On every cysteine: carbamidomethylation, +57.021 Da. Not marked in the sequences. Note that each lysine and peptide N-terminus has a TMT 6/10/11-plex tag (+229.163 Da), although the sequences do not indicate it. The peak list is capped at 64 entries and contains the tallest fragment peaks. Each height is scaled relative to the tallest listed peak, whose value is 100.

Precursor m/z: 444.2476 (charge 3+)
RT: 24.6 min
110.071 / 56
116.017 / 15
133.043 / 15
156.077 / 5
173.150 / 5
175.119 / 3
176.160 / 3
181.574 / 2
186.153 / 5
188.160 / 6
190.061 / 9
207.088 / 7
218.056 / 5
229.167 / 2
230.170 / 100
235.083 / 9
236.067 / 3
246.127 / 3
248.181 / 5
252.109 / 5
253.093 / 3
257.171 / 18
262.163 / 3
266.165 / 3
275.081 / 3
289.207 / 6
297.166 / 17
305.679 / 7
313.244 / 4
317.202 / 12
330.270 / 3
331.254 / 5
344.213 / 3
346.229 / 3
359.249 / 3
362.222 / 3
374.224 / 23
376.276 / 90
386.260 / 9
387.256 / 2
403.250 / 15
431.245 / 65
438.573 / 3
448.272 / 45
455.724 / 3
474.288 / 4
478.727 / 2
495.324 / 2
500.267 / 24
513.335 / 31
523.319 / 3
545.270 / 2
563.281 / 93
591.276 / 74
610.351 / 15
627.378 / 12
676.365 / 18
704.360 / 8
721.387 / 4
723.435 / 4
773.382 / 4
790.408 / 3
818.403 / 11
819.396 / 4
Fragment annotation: 376.276 -> y1 +K | 513.335 -> y2 +H | 257.171 -> y2++ | 627.378 -> y3 +N | 317.202 -> b1 +S | 374.224 -> b2 +G | 431.245 -> b3 +G | 591.276 -> b4 +C | 704.360 -> b5 +I | 818.403 -> b6 +N | 359.249 -> y1-NH3 | 495.324 -> y2-H2O | 610.351 -> y3-NH3 | 305.679 -> y3-NH3++ | 723.435 -> y4-NH3 | 362.222 -> y4-NH3++ | 289.207 -> a1 | 346.229 -> a2 | 403.250 -> a3 | 563.281 -> a4 | 676.365 -> a5 | 790.408 -> a6 | 438.573 -> p-NH3+++ | 252.109 -> internal NH | 275.081 -> internal GGC | 110.071 -> immonium H | 133.043 -> immonium C(cam) | 230.170 -> whole tag
Interpretation: SGGCINHK
Reliability: firm
Mods: only the fixed ones
Calculated monoisotopic mass: 1329.7229 Da
Order not fixed by the main ion series: none

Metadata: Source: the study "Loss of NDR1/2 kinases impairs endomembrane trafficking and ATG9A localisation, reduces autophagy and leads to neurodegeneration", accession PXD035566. The sample under study is from Mus musculus. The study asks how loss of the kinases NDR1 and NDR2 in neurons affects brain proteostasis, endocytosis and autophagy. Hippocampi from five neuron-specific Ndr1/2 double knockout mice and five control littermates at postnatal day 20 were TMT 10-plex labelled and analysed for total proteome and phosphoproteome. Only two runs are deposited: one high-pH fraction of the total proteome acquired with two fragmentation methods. Recorded for this sample: strain: C57BL/6J background; material: hippocampus; time: postnatal day 20; extract: total proteome (phospho-enrichment flow-through), high-pH reversed-phase fraction; tmt mix: 5 control and 5 Ndr1/2 double knockout hippocampi; fraction: high-pH fraction 4. Digestion of the proteins employed trypsin. Spectra from Orbitrap Eclipse, fragmentation method HCD.